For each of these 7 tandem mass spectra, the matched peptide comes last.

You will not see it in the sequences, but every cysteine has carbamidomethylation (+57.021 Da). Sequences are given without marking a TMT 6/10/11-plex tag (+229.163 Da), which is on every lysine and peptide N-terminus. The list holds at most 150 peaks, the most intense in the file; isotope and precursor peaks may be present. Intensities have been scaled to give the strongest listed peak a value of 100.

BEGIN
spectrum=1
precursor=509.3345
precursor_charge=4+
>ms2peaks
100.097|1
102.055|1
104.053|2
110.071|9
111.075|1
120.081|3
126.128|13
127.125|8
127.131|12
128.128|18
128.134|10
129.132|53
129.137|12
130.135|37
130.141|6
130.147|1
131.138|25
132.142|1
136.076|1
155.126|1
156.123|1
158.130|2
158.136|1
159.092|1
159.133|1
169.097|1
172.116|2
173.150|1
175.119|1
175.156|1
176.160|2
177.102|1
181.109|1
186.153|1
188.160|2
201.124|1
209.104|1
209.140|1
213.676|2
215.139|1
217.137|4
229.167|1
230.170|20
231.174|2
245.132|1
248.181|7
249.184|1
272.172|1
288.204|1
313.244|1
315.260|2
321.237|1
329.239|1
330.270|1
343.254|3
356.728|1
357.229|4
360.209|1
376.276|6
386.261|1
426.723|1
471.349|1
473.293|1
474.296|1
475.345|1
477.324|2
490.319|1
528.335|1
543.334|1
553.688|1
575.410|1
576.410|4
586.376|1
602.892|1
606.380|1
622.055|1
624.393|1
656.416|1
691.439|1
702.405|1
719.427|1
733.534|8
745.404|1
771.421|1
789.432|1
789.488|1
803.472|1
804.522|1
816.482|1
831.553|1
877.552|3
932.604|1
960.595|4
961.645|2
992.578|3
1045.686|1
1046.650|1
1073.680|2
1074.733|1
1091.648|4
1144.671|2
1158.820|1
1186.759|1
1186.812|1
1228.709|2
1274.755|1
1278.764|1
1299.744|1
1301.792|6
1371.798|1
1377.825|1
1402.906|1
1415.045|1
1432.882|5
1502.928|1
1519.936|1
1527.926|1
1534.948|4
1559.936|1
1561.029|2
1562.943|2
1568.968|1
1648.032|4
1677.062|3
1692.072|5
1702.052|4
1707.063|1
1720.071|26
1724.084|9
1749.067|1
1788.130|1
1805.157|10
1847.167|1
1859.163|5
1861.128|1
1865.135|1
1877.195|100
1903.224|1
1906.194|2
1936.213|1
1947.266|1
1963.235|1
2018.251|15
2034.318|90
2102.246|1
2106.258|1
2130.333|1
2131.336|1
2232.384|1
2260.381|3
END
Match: LMKEILDKK
Chance of being right: 0.90
Bond coverage: 8 of 8
Marked peaks:
ion	m/z
E immonium	102.055
M immonium	104.053
tag reporter	126.128
tag reporter	127.125
tag reporter	127.131
tag reporter	128.128
tag reporter	128.134
tag reporter	129.132
tag reporter	129.137
tag reporter	130.135
tag reporter	130.141
tag reporter	130.147
tag reporter	131.138
tag reporter iso1	132.142
tag ion	230.170
tag ion iso1	231.174
a1	315.260
b1	343.254
y1	376.276
b2	474.296
b5-H2O++	528.335
b8+++	553.688
y2	733.534
b3	831.553
a4	932.604
b4	960.595
y4	961.645
a5	1045.686
b5	1073.680
y5	1074.733
b6	1186.759
b7	1301.792
y7	1561.029
y8	1692.072
prec	2034.318

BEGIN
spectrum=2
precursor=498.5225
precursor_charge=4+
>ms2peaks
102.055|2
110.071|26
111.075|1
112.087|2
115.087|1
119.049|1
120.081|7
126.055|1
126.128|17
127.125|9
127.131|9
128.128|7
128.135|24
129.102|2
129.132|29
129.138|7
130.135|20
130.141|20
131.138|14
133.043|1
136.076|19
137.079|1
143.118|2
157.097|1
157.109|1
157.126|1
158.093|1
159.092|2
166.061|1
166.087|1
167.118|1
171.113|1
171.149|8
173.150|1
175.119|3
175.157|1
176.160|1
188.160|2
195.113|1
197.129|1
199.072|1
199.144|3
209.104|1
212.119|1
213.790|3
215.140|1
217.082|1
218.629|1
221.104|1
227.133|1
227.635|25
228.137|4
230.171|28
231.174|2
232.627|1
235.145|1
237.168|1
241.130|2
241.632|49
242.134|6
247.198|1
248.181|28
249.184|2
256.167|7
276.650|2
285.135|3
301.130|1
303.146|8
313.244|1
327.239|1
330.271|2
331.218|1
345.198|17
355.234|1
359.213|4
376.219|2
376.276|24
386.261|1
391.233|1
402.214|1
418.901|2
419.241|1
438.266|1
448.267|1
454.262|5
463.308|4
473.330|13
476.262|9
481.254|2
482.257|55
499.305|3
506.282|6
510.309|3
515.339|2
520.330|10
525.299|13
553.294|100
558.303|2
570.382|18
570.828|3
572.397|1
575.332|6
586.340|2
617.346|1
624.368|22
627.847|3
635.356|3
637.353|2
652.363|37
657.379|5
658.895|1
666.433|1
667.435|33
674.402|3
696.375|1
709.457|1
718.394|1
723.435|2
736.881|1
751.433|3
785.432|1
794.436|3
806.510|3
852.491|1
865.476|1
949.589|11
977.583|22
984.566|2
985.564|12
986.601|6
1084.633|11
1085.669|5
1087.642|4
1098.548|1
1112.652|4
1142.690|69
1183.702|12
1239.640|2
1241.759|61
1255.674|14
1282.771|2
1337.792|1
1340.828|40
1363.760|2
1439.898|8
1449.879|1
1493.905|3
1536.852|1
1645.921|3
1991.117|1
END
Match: EFNKYDTDGSK
Chance of being right: 0.90
Bond coverage: 9 of 10
Protein match: Actin-related protein 3 (ACTR3, P61158)
Marked peaks:
ion	m/z
E immonium	102.055
F immonium	120.081
tag reporter	126.128
tag reporter	127.125
tag reporter	127.131
tag reporter	128.128
tag reporter	128.135
tag reporter	129.132
tag reporter	129.138
tag reporter	130.135
tag reporter	130.141
tag reporter	131.138
Y immonium	136.076
Y immonium iso1	137.079
tag ion	230.171
tag ion iso1	231.174
a1	331.218
b1	359.213
y1	376.276
y2	463.308
b2	506.282
y3	520.330
b5++	570.828
y4-H2O	617.346
y4	635.356
y5-H2O	718.394
a4	949.589
b4	977.583
b6	1255.674

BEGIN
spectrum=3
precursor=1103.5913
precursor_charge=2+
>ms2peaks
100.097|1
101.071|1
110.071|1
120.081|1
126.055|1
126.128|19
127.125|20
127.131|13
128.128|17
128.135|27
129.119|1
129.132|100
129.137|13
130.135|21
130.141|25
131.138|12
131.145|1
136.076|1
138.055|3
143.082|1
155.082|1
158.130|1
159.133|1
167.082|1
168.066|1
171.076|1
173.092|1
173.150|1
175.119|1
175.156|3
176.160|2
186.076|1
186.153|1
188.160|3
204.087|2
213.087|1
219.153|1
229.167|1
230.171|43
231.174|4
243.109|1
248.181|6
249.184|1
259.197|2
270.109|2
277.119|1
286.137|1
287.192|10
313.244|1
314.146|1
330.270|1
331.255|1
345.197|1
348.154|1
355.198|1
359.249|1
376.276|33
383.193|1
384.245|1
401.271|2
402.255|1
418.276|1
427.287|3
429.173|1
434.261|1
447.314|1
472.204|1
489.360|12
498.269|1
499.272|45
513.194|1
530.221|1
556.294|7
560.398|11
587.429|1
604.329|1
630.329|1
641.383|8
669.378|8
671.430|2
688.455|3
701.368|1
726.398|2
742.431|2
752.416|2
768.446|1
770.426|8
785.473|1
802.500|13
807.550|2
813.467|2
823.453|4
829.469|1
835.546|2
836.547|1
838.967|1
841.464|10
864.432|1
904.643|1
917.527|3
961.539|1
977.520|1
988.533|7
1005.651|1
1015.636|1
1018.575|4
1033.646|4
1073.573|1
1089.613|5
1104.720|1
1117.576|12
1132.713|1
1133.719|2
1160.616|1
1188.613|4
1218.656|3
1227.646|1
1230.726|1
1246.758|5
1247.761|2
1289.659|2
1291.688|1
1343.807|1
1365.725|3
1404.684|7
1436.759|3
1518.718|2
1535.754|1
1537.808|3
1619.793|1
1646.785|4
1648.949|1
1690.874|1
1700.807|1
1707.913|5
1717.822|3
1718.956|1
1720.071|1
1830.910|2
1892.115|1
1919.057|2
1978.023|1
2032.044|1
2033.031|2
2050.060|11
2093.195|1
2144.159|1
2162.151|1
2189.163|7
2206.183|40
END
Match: GPDGLTAFEATDNQAIK
Chance of being right: 0.99
Bond coverage: 16 of 16
Protein match: Myotrophin (MTPN, P58546)
Marked peaks:
ion	m/z
Q immonium	101.071
F immonium	120.081
tag reporter	126.128
tag reporter	127.125
tag reporter	127.131
tag reporter	128.128
tag reporter	128.135
tag reporter	129.132
tag reporter	129.137
tag reporter	130.135
tag reporter	130.141
tag reporter	131.138
tag reporter	131.145
int TA-H2O	155.082
int TA	173.092
int PD	213.087
tag ion	230.171
tag ion iso1	231.174
int NQ	243.109
a1	259.197
int PDG	270.109
int FE	277.119
b1	287.192
int NQA	314.146
int AFE	348.154
y1-NH3	359.249
y1	376.276
int PDGL	383.193
b2	384.245
int DNQA	429.173
y2	489.360
b3	499.272
b4	556.294
y3	560.398
a5	641.383
b5	669.378
y4-NH3	671.430
y4	688.455
a6	742.431
b6-H2O	752.416
b6	770.426
y5-NH3	785.473
y5	802.500
a7	813.467
b7-H2O	823.453
b7	841.464
y6	917.527
b8	988.533
y7	1018.575
y8	1089.613
b9	1117.576
a10	1160.616
b10	1188.613
y9	1218.656
b11	1289.659
y10	1365.725
b12	1404.684
y11	1436.759
b13	1518.718
y12	1537.808
b14	1646.785
y14-NH3	1690.874
b15-NH3	1700.807
y14	1707.913
b15	1717.822
b16	1830.910
prec	2206.183

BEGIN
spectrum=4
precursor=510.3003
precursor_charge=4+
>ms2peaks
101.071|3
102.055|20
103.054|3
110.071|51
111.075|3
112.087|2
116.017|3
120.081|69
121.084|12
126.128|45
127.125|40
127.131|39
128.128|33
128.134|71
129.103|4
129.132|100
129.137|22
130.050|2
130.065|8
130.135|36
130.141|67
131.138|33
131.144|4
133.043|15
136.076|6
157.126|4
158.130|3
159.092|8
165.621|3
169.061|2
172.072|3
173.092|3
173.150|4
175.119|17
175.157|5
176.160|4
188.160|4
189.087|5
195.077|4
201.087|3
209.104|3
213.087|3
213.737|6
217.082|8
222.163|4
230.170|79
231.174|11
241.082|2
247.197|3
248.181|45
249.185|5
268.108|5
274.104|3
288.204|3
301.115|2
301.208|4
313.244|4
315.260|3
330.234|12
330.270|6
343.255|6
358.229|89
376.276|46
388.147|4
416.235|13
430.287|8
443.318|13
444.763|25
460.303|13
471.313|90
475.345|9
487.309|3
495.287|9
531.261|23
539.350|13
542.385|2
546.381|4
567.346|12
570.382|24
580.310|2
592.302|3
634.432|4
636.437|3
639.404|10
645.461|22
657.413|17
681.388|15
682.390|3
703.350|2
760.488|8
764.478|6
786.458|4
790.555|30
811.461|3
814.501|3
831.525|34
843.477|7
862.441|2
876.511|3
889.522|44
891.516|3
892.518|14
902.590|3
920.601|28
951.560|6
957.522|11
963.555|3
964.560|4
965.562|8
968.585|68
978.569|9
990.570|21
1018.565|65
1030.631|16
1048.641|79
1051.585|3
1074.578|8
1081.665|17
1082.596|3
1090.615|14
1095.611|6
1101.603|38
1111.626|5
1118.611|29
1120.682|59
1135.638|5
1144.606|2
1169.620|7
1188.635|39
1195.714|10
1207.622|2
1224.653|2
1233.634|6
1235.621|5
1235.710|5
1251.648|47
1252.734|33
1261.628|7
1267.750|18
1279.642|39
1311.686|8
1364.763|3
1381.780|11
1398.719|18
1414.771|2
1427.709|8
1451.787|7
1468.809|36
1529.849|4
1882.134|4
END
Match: QLVSEGNIHADKIR
Chance of being right: 0.99
Bond coverage: 13 of 13
Protein match: Spectrin beta chain, non-erythrocytic 2 (SPTBN2, O15020)
Marked peaks:
ion	m/z
Q immonium	101.071
E immonium	102.055
H immonium	110.071
H immonium iso1	111.075
R-NH3 immonium	112.087
tag reporter	126.128
tag reporter	127.125
tag reporter	127.131
tag reporter	128.128
tag reporter	128.134
tag reporter	129.132
tag reporter	129.137
tag reporter	130.135
tag reporter	130.141
tag reporter	131.138
tag reporter	131.144
y1	175.119
tag ion	230.170
tag ion iso1	231.174
int SEG	274.104
y2	288.204
int EGN	301.115
a1	330.234
b1	358.229
int SEGN	388.147
a2	443.318
b2	471.313
a3	542.385
b3	570.382
b4-H2O	639.404
y3	645.461
b4	657.413
int HADK	681.388
int HADK iso1	682.390
y4	760.488
b5	786.458
y5-NH3	814.501
y5	831.525
b6	843.477
y6-NH3	951.560
b7	957.522
y6	968.585
y7	1081.665
y8	1195.714
y9-NH3	1235.710
y9	1252.734
y10	1381.780
y11-NH3	1451.787
y11	1468.809

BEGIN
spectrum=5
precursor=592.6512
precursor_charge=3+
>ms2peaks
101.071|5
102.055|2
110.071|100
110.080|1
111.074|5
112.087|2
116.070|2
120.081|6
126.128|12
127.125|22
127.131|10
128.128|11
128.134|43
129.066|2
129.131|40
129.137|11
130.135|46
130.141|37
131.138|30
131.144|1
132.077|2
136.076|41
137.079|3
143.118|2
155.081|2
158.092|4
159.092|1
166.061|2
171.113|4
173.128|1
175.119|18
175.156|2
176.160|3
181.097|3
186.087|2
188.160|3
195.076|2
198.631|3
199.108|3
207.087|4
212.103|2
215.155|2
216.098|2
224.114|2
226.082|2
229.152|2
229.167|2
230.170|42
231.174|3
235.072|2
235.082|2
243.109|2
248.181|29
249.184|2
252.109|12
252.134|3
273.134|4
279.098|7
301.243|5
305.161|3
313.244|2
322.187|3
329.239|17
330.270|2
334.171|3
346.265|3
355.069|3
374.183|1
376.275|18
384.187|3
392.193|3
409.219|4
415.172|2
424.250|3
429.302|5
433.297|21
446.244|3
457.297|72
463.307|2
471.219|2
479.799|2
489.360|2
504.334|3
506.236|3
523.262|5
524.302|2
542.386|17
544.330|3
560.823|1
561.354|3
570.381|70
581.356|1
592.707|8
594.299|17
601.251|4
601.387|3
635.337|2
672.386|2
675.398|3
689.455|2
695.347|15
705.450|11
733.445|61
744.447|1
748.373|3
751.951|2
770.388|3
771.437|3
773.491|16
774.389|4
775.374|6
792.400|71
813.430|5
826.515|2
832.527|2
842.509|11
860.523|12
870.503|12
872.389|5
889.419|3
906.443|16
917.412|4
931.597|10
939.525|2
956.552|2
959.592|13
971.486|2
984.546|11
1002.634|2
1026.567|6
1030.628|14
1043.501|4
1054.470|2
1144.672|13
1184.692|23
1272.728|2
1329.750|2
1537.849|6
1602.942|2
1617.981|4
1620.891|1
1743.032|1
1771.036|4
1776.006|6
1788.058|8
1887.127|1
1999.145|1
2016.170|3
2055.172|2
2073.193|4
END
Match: VQIYHNPTANSFR
Chance of being right: 0.99
Bond coverage: 12 of 12
Protein match: Vasodilator-stimulated phosphoprotein (VASP, P50552)
Marked peaks:
ion	m/z
Q immonium	101.071
H immonium	110.071
H immonium iso1	111.074
R-NH3 immonium	112.087
F immonium	120.081
tag reporter	126.128
tag reporter	127.125
tag reporter	127.131
tag reporter	128.128
tag reporter	128.134
tag reporter	129.131
tag reporter	129.137
tag reporter	130.135
tag reporter	130.141
tag reporter	131.138
tag reporter	131.144
Y immonium	136.076
Y immonium iso1	137.079
y1-NH3	158.092
int PT-CO	171.113
y1	175.119
int PT-H2O	181.097
int AN	186.087
int PT	199.108
int NP	212.103
int HN-CO	224.114
tag ion	230.170
tag ion iso1	231.174
int HN	252.109
a1	301.243
y2-NH3	305.161
y2	322.187
b1	329.239
int NPTA	384.187
y3-NH3	392.193
y3	409.219
int YHN	415.172
a2	429.302
b2	457.297
int PTANS	471.219
y4-NH3	506.236
y4	523.262
a3	542.386
b3	570.381
y5	594.299
y6	695.347
a4	705.450
b4	733.445
y7-H2O	774.389
y7-NH3	775.374
y7	792.400
a5	842.509
b5	870.503
y8-NH3	889.419
y8	906.443
a6	956.552
b6	984.546
y9	1043.501

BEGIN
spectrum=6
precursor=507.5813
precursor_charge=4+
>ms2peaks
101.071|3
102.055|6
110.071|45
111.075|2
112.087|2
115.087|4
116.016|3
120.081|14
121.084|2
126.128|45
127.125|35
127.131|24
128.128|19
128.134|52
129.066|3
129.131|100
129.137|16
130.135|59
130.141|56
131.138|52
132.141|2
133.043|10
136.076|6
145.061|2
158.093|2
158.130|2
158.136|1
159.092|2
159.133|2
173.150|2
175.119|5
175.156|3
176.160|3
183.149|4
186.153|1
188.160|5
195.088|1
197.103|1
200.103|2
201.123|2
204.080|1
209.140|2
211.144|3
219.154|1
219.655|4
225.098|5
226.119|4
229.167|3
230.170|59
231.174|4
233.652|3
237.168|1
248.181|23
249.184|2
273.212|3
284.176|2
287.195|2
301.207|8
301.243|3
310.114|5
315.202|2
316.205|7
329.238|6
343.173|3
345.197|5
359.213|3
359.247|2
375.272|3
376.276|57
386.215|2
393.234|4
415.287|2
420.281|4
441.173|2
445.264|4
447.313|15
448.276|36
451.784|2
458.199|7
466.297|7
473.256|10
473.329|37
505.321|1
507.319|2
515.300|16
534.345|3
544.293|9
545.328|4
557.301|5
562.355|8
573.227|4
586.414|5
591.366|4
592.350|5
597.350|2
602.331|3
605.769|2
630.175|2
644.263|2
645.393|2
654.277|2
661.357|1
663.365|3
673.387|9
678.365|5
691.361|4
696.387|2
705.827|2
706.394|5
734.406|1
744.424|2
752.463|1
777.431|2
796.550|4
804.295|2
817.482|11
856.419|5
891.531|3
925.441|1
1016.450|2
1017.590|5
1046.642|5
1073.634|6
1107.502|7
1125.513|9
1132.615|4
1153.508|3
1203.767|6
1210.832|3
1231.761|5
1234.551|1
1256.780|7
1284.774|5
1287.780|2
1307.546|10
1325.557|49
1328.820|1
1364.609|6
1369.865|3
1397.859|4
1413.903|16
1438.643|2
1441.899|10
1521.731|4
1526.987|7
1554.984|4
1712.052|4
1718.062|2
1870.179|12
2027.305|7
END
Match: DKDGKPLLPK
Chance of being right: 0.99
Bond coverage: 7 of 9
Protein match: Calpastatin (CAST, P20810)
Marked peaks:
ion	m/z
tag reporter	126.128
tag reporter	127.125
tag reporter	127.131
tag reporter	128.128
tag reporter	128.134
tag reporter	129.131
tag reporter	129.137
tag reporter	130.135
tag reporter	130.141
tag reporter	131.138
tag reporter iso1	132.141
tag ion	230.170
tag ion iso1	231.174
y2++	237.168
b1	345.197
y1-NH3	359.247
y1	376.276
y2	473.329
y3	586.414
y5	796.550
b3	817.482
a5	1203.767
y7	1210.832
b5	1231.761
b6	1328.820
a7	1413.903
b7	1441.899
a8	1526.987
b8	1554.984
prec	2027.305

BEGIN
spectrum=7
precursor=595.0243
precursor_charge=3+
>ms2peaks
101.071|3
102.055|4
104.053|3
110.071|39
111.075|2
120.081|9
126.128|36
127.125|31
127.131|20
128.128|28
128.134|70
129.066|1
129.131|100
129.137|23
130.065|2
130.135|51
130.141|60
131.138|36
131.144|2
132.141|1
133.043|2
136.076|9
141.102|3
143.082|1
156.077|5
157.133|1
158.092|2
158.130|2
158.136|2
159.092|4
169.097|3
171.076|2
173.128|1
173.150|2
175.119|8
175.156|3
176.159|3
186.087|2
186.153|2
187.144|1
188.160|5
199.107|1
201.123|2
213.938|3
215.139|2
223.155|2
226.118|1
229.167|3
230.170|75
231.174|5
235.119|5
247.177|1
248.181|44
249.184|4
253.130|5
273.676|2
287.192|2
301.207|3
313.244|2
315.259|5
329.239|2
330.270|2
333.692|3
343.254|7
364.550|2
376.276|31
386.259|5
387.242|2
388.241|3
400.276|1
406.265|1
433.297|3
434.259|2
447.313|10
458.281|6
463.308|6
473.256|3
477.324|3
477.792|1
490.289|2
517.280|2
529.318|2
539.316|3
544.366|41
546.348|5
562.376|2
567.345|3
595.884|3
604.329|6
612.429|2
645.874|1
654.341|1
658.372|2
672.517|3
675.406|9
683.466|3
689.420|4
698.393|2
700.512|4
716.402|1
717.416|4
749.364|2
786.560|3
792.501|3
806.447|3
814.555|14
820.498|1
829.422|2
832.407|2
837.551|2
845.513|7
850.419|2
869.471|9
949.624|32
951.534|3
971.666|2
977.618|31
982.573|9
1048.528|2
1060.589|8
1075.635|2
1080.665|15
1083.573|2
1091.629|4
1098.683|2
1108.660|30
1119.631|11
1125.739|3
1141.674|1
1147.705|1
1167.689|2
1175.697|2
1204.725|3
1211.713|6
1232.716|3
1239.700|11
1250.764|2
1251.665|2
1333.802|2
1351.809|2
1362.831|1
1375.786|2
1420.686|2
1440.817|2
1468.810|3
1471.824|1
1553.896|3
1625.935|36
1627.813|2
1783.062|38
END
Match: LKNYMMPAK
Chance of being right: 0.99
Bond coverage: 8 of 8
Protein match: Leucine--tRNA ligase, cytoplasmic (LARS1, Q9P2J5)
Marked peaks:
ion	m/z
M immonium	104.053
tag reporter	126.128
tag reporter	127.125
tag reporter	127.131
tag reporter	128.128
tag reporter	128.134
tag reporter	129.131
tag reporter	129.137
tag reporter	130.135
tag reporter	130.141
tag reporter	131.138
tag reporter	131.144
tag reporter iso1	132.141
Y immonium	136.076
tag ion	230.170
tag ion iso1	231.174
a1	315.259
b1	343.254
y1	376.276
y2	447.313
y3	544.366
a2	672.517
y4	675.406
b2	700.512
a3	786.560
y5	806.447
b3	814.555
a4	949.624
b4	977.618
a5	1080.665
b5-NH3	1091.629
b5	1108.660
b6	1239.700
y8	1440.817
prec	1783.062

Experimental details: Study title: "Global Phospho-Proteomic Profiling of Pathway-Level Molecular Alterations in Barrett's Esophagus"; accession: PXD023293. This sample is of Homo sapiens origin. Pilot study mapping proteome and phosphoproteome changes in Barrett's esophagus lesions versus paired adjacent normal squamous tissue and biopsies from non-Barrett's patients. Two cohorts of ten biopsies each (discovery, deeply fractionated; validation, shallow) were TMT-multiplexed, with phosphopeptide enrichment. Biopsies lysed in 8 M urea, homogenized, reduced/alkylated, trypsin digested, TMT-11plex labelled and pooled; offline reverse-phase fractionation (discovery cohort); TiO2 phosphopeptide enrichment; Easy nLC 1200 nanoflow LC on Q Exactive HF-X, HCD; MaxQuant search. The sample was digested using trypsin. Spectra were acquired on Q Exactive HF-X. Fragment peaks have been charge-reduced to 1+ wherever their charge could be determined.